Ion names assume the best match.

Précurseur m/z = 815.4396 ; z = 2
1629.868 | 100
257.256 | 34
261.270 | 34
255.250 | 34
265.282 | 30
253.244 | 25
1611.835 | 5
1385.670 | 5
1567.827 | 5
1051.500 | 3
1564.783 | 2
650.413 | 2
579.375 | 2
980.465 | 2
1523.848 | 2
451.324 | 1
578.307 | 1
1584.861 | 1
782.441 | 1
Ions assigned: 451.324 is y1; 579.375 is y2; 650.413 is y3; 578.307 is b3; 980.465 is b6; 1051.500 is b7; 1629.868 is prec
Potential peptides:
- [+304.2071]-GTDDTWAQK[+304.2071] (strong, 90%)
Molecular formula: C59[13C]14H114N14[15N]4O23
Precursor error: -0.5 ppm
Share of listed intensity explained: 38%
Cleavages seen: 4 of 8
Precursor neutral mass: 1628.865 Da
Order not fixed by the main ion series: G1-D3, D4-W6

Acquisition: The sample was prepared from Cricetulus griseus. Cell pellets lysed in RIPA, reduced/alkylated, on-bead trypsin digestion (KingFisher), TMTpro 16plex labeling, mixed, high-pH reversed-phase fractionation; nanoLC on Aurora C18 column with timsTOF Pro in DDA-PASEF positive mode. Sample details: run type: fraction series; strain: CHO-K1 GS; material: cells; extract: tryptic peptides, high pH reversed-phase fraction; fraction: fraction 2. The protease here was trypsin. Data acquired on timsTOF Pro.